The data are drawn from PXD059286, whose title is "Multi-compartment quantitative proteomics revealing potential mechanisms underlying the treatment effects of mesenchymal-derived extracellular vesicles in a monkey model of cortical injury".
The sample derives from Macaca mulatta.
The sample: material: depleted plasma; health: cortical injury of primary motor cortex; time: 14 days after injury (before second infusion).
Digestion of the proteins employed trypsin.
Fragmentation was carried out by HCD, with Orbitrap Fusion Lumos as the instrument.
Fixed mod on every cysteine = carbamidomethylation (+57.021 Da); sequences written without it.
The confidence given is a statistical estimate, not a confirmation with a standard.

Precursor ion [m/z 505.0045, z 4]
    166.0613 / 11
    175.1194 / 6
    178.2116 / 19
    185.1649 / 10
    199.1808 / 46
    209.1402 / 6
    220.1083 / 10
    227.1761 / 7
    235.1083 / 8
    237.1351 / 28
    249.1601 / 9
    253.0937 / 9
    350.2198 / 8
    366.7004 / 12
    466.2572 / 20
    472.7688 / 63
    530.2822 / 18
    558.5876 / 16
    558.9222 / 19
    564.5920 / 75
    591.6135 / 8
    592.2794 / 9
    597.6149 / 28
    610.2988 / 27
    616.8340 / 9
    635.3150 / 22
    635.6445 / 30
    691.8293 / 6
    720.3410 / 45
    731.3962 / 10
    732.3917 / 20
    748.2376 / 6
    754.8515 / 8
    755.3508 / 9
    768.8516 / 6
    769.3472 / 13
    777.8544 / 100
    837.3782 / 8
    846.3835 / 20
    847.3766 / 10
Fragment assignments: y8 2+ at 472.7688, y9 2+ at 530.2822, y10 2+ at 610.2988, y11 2+ at 691.8293, y12 2+ at 720.3410, y13 2+ at 777.8544, y14 2+ at 846.3835, y14 3+ at 564.5920, y15 3+ at 597.6149, y16 3+ at 635.3150, b2 at 227.1761, b15 3+ at 591.6135, y13-H2O 2+ at 768.8516, y13-NH3 2+ at 769.3472, y14-H2O 2+ at 837.3782, a2 at 199.1808, internal-VH-CO at 209.1402, internal-VH at 237.1351, internal-HN[Deamidated] at 253.0937, internal-IVH at 350.2198, y16 3+ isotope at 635.6445
Interpretation: LIVHN[Deamidated]GYCDGRSERNLL
ID confidence: secure, 99%
Theoretical neutral mass: 2015.9847 Da; Backbone bonds with an ion: 10 of 16; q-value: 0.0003; Measured neutral mass: 2015.989 Da; Order taken from the database: G10-N15